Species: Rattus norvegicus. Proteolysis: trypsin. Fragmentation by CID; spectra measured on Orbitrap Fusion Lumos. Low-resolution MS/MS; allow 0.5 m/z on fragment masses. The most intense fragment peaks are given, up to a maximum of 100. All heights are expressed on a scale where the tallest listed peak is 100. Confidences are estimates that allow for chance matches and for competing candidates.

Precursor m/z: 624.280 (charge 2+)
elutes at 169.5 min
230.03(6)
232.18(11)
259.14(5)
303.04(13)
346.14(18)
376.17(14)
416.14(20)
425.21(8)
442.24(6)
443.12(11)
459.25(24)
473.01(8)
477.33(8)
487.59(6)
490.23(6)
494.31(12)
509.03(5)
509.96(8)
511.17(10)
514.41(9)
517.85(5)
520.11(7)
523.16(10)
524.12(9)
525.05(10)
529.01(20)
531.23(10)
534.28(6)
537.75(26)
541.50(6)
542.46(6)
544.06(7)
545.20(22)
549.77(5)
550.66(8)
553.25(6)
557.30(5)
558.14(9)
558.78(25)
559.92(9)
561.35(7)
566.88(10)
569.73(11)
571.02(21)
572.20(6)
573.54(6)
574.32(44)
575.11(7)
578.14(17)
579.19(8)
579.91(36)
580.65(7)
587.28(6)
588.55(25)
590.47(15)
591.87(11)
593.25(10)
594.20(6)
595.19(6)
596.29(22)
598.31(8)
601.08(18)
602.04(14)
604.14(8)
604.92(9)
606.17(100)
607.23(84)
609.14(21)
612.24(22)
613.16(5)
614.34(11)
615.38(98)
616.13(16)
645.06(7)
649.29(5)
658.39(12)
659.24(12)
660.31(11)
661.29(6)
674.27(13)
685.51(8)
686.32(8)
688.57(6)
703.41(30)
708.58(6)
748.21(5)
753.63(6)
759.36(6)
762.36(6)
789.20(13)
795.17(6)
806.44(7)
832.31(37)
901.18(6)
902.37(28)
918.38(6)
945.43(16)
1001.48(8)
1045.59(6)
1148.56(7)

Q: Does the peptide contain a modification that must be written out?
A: Yes, the peptide has acetylation on the N-terminus.

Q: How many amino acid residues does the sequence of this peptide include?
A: Number of residues: 10.

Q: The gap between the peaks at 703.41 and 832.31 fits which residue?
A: A gap of 128.90 fits glutamate (E), residue mass 129.04.

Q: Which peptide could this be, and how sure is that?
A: (ac)-MELEEDLNGR (0.99)

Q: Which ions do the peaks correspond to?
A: 232.18 y2 +GR | 346.14 y3 +N | 459.25 y4 +L | 574.32 y5 +D | 703.41 y6 +E | 832.31 y7 +E | 945.43 y8 +L | 537.75 y9++ +E | 303.04 b2 +(ac)-ME | 416.14 b3 +L | 545.20 b4 +E | 674.27 b5 +E | 789.20 b6 +D | 902.37 b7 +L | 442.24 y4-NH3 | 557.30 y5-NH3 | 615.38 p-H2O++